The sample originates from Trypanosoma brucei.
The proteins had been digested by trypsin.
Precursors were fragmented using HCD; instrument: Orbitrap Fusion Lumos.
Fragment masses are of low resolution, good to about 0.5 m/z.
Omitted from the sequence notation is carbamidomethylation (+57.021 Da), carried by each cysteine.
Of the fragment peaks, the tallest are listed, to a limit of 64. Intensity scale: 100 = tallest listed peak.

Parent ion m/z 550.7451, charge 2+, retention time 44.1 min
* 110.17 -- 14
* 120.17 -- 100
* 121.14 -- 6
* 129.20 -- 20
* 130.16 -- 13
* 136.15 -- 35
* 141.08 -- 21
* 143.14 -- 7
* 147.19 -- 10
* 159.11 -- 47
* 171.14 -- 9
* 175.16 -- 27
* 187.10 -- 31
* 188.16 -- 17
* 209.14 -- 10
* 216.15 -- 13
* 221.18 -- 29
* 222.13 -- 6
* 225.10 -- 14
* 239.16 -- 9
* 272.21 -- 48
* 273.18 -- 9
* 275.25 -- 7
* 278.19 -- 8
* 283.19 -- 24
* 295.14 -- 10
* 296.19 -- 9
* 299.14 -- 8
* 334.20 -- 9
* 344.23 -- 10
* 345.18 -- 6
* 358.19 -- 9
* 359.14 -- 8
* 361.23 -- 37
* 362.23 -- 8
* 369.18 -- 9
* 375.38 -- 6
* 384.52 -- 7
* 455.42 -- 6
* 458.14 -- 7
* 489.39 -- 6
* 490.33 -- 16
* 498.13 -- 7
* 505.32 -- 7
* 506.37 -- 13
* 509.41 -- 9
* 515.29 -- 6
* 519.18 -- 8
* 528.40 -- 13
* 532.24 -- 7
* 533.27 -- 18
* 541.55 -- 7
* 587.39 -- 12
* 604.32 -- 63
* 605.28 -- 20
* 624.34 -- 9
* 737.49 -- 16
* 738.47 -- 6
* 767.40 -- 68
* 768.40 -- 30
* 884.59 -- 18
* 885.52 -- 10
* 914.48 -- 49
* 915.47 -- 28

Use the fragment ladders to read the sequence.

The 2+ precursor at m/z 550.7451 corresponds to a neutral mass of 1099.476 Da.

y ladder, starting at 19.018 for water plus a proton, read from the C-terminus:
y1 175.16: +156.14 = R
y2 361.23: +186.07 = W
y3 490.33: +129.10 = E
y4 604.32: +113.99 = N
y5 767.40: +163.08 = Y
y6 914.48: +147.08 = F
Last y -> MH+ (whole peptide): 186.00 = a gap that fits W, or A + D, or E + G, or S + V (order open)

From the N-terminus, the b series, with one proton (1.007) as its origin:
b ion 187.10: +186.09 = a gap that fits W, or A + D, or E + G, or S + V (order open)
b ion 334.20: +147.10 = F

These steps get as far as <gap 186.09>FYNEWR, leaving the gaps open.

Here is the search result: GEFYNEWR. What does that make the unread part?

186.09 = GE (calculated 186.064)
Whole peptide: calculated 1099.472 Da, measured 1099.476.

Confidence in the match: almost certain
Ions assigned: immonium F = 120.17 | immonium Y = 136.15 | y1 = 175.16 | b2 = 187.10 | b3 = 334.20 | y2-NH3 = 344.23 | y2 = 361.23 | y2 isotope = 362.23 | y5-H2O++ = 375.38 | y3 = 490.33 | y4 = 604.32 | y4 isotope = 605.28 | y5 = 767.40 | y5 isotope = 768.40 | y6 = 914.48 | y6 isotope = 915.47